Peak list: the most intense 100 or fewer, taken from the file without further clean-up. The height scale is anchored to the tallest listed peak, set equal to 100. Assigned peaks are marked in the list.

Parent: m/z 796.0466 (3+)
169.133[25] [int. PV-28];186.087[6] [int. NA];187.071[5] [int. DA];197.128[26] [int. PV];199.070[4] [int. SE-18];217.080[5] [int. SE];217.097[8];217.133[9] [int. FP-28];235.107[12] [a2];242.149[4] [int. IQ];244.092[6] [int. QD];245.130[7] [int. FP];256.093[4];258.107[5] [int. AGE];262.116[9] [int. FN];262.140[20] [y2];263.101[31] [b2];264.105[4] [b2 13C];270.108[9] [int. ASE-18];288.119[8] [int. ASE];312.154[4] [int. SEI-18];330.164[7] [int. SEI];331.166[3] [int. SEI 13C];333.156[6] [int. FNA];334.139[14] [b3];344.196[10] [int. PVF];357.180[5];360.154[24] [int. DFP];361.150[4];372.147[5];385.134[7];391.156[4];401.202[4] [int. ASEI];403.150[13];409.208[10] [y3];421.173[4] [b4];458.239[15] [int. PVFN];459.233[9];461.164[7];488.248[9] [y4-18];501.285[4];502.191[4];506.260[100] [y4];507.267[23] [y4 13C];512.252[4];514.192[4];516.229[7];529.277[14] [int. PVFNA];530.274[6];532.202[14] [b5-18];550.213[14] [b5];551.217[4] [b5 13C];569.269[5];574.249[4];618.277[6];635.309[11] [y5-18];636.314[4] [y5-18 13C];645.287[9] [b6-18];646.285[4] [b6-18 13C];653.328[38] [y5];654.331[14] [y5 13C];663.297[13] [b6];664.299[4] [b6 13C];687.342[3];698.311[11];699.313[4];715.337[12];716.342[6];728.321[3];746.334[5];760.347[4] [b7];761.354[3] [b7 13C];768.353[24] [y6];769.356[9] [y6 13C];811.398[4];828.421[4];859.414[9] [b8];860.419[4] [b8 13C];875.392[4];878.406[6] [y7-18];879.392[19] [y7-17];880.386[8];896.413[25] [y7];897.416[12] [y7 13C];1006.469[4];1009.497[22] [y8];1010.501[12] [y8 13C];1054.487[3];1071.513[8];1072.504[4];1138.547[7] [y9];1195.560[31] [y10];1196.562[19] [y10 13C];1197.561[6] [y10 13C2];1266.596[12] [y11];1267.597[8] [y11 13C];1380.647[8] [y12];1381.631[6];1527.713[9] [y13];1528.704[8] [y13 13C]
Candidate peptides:
- FDASEIPVFNAGEIQDFPFDK: 0.99
Modifications: none
Calculated mass: 2385.1165 Da
Error: +0.6 ppm
Bond coverage: 18 of 20
Organism: Streptococcus mutans
Precursor neutral mass: 2385.118 Da
Order taken from the database: F1-D2, D20-K21

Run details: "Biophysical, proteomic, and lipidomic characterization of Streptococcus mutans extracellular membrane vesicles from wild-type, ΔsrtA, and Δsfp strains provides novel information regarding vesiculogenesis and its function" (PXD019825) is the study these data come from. The sample derives from Streptococcus mutans serotype C. Sample conditions: material: cytoplasmic membrane; medium: Terleckyj defined medium; genotype: srtA deletion. Protease for the digest: trypsin. Note that the instrument was Q Exactive HF.